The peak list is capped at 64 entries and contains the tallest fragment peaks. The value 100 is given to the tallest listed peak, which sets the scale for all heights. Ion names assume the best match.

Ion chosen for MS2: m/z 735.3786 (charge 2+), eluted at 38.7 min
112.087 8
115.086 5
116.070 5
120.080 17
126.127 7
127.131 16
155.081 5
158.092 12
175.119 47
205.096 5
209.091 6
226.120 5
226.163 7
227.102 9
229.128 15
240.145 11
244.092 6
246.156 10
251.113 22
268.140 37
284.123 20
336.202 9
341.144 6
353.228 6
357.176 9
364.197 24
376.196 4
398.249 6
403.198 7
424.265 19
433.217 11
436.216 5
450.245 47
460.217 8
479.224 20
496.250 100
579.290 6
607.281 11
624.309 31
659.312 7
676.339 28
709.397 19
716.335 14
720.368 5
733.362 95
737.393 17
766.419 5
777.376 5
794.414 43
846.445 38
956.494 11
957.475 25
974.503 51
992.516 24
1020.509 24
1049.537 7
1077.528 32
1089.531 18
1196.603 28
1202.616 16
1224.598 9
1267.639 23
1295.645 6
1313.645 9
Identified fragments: [(175.119, "y1"), (246.156, "y2"), (450.245, "y4"), (579.290, "y5"), (676.339, "y6"), (733.362, "y7"), (846.445, "y8"), (974.503, "y9"), (1089.531, "y10"), (1202.616, "y11"), (268.140, "b2"), (496.250, "b4"), (624.309, "b5"), (737.393, "b6"), (794.414, "b7"), (1020.509, "b9"), (1077.528, "b10"), (1224.598, "b11"), (1295.645, "b12"), (158.092, "y1-NH3"), (229.128, "y2-NH3"), (376.196, "y3-NH3"), (433.217, "y4-NH3"), (659.312, "y6-NH3"), (716.335, "y7-NH3"), (956.494, "y9-H2O"), (957.475, "y9-NH3"), (251.113, "b2-NH3"), (364.197, "b3-NH3"), (479.224, "b4-NH3"), (607.281, "b5-NH3"), (720.368, "b6-NH3"), (240.145, "a2"), (353.228, "a3"), (709.397, "a6"), (766.419, "a7"), (992.516, "a9"), (1049.537, "a10"), (1196.603, "a11"), (1267.639, "a12"), (155.081, "int. GP"), (205.096, "int. GF"), (209.091, "int. PE-H2O"), (227.102, "int. PE"), (244.092, "int. DQ"), (284.123, "int. GPE"), (341.144, "int. GPEG"), (357.176, "int. LDQ"), (112.087, "imm(R-NH3)"), (120.080, "imm(F)")]
Candidates, best first:
#1 [Gln->pyro-Glu]-QRLDQLGPEGFAR (confidence 0.99)
Mods: cyclisation to pyroglutamate on the N-terminus
Molecular formula: C64H100N20O20
Measured neutral mass: 1468.743 Da
Residues whose order the peaks leave open: Q1-R2

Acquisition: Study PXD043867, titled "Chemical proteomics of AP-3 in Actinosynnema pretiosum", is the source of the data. Material from Actinosynnema pretiosum was analysed. Sample conditions: strain: ATCC 31280; material: mycelium cell lysate; genotype: wild type; extract: photoaffinity probe pull-down, streptavidin enrichment; tmt mix: dead-YNE control probe (126) and QG-YNE AP-3 probe (127). Peptides were produced with trypsin as the protease. Instrument: Orbitrap Fusion Lumos, HCD.